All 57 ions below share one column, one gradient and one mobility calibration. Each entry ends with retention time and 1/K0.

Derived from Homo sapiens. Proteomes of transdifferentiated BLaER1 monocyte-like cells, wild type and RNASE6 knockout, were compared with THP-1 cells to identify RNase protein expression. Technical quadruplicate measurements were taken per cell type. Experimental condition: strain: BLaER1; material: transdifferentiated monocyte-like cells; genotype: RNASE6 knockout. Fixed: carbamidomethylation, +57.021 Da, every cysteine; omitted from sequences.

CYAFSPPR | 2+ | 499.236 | 32.2 min | 0.834
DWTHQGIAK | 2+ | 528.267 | 18.4 min | 0.868
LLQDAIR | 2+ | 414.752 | 26.6 min | 0.759
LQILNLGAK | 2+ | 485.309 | 57.8 min | 0.821
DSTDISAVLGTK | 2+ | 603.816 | 54.4 min | 0.917
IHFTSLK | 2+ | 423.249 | 16.6 min | 0.794
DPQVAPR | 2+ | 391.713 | 5.8 min | 0.739
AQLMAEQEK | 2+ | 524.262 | 10.9 min | 0.855
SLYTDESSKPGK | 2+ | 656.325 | 8.9 min | 0.956
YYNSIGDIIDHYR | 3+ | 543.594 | 69.8 min | 0.840
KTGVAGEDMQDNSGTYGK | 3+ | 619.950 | 12.8 min | 0.826
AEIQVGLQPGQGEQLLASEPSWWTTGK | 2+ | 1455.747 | 86.0 min | 1.414
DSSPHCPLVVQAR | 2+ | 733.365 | 24.5 min | 0.999
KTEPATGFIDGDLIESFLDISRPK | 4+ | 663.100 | 90.5 min | 0.892
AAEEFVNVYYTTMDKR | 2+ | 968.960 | 63.6 min | 1.195
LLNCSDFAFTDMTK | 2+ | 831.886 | 73.7 min | 1.073
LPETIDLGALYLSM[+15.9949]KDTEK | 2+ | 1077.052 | 76.0 min | 1.356
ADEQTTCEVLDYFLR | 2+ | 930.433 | 87.4 min | 1.110
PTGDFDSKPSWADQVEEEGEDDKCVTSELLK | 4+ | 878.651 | 72.5 min | 0.979
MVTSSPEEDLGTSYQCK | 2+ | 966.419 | 40.5 min | 1.134
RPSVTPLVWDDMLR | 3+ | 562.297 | 73.5 min | 0.803
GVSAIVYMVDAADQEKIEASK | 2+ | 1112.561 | 77.0 min | 1.335
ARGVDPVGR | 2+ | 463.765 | 47.3 min | 0.841
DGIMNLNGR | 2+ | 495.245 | 36.3 min | 0.802
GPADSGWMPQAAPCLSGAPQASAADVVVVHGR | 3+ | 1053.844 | 74.2 min | 1.102
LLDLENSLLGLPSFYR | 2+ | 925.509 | 91.6 min | 1.128
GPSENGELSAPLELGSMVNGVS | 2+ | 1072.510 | 85.7 min | 1.209
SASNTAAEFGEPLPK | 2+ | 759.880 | 43.0 min | 0.995
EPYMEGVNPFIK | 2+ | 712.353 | 68.8 min | 0.988
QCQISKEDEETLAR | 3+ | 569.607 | 17.9 min | 0.855
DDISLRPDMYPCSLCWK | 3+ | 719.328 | 75.1 min | 0.893
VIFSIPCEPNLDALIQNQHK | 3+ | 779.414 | 84.6 min | 1.016
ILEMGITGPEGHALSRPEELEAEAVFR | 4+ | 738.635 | 76.6 min | 0.977
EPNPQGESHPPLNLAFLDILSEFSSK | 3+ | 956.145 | 94.1 min | 1.029
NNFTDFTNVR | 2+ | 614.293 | 49.2 min | 0.929
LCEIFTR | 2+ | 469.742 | 37.0 min | 0.832
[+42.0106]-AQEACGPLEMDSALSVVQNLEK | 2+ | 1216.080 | 88.6 min | 1.287
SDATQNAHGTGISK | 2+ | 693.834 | 4.3 min | 0.976
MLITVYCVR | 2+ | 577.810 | 62.0 min | 0.903
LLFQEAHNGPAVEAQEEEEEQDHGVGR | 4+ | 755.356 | 48.9 min | 0.974
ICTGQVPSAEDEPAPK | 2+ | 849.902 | 29.4 min | 1.038
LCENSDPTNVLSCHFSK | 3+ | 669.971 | 49.2 min | 0.865
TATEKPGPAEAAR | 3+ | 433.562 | 6.0 min | 0.792
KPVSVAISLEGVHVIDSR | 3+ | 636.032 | 63.1 min | 0.972
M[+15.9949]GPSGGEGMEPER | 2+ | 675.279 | 11.0 min | 0.919
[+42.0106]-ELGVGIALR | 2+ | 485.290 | 70.4 min | 0.825
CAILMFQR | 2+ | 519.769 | 55.8 min | 0.849
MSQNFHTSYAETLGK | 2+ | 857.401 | 34.4 min | 1.084
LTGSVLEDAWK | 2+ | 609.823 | 60.8 min | 0.913
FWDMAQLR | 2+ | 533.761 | 66.2 min | 0.869
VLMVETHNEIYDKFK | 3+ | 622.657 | 51.4 min | 0.883
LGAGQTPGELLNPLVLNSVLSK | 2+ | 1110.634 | 89.2 min | 1.247
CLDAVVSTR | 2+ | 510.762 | 25.3 min | 0.851
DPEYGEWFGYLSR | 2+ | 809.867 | 84.5 min | 1.031
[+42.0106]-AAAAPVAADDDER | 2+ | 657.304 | 28.6 min | 0.992
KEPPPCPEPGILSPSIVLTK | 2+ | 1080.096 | 68.2 min | 1.231
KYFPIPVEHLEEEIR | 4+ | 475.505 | 68.9 min | 0.840